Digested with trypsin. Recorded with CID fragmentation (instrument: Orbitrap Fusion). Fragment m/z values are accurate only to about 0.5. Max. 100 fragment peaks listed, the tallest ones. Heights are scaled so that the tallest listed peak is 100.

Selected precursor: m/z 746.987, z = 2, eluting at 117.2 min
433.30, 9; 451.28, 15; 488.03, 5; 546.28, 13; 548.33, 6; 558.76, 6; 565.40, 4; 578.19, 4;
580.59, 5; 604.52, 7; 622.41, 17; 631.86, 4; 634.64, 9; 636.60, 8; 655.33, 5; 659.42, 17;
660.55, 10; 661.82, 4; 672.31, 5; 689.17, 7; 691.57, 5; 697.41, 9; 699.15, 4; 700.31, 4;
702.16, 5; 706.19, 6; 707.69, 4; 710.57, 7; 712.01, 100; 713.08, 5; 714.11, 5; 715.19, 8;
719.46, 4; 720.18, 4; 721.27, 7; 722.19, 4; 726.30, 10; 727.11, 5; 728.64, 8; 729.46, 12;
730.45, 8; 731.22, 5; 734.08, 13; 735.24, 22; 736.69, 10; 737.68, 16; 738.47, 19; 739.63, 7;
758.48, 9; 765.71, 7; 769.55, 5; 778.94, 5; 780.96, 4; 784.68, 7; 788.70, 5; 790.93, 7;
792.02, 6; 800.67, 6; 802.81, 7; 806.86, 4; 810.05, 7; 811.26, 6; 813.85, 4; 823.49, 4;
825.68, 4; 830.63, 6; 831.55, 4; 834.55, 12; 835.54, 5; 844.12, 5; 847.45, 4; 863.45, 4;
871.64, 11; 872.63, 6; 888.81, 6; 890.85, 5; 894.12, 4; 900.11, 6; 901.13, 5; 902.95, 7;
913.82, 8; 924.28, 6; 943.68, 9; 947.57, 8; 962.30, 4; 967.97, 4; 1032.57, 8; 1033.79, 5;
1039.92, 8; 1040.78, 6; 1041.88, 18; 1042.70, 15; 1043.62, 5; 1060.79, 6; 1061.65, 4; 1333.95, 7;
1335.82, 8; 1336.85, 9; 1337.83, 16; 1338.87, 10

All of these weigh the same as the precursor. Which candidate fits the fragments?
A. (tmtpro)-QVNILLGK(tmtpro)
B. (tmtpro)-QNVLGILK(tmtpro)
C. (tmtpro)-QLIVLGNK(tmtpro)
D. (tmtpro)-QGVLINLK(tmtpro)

(tmtpro)-QLIVLGNK(tmtpro), listed as C.

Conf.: almost certain
Fragment assignments:
433.30: b1+
451.28: y1+
546.28: b2+
548.33: y2-NH3+
565.40: y2+
622.41: y3+
659.42: b3+
758.48: b4+
834.55: y5+
835.54: y5+ M+1
871.64: b5+
872.63: b5+ M+1
947.57: y6+
1060.79: y7+
1061.65: y7+ M+1